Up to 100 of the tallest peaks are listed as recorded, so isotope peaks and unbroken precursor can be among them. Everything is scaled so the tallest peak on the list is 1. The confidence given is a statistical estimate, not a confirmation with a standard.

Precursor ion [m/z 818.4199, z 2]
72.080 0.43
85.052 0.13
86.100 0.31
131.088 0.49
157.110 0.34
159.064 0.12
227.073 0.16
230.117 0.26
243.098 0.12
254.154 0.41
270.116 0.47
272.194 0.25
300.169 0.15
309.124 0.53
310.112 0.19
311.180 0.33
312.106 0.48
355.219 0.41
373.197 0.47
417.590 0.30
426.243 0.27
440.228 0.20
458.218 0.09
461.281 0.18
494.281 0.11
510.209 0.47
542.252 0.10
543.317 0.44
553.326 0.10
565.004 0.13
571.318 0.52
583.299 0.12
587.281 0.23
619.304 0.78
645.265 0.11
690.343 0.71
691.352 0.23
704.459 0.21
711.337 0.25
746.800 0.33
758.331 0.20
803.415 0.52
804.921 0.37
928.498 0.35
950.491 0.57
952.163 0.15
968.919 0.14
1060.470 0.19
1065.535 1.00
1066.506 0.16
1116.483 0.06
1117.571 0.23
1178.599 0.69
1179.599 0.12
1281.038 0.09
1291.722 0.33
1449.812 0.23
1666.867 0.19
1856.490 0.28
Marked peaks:
- y5, 619.304
- y6 +A, 690.343
- y7 +I, 803.415
- y8 +F, 950.491
- y9 +D, 1065.535
- y10 +L, 1178.599
- y11 +L, 1291.722
- y13 +GT, 1449.812
- b5, 458.218
- b6 +L, 571.318
- y1-H2O, 157.110
- b5-H2O, 440.228
- b9-H2O, 928.498
- a6, 543.317
- y6 isotope, 691.352
- y10 isotope, 1179.599
Interpretation: GEGTLLDFIATDIDR, probability 0.90
PTMs: none; Monoisotopic mass: 1634.8152 Da; Share of listed intensity explained: 40%; Backbone bonds with an ion: 8 of 14; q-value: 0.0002; Source protein: Phosphotransferase (LOC551005, A0A7M7LLV0); Residues: 287-301; Species: Apis mellifera; Precursor neutral mass: 1634.825 Da; Specificity: one end was not made by the enzyme; Order not shown by the fragments: G1-E2, G3-T4, T11-R15

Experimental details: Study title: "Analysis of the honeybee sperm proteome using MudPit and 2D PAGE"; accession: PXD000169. organism=Apis mellifera. Sample conditions: material: sperm; time: adult male, 2-3 weeks after emergence; method: MudPIT, strong cation exchange then C18, Agilent QTOF. Protease used: trypsin.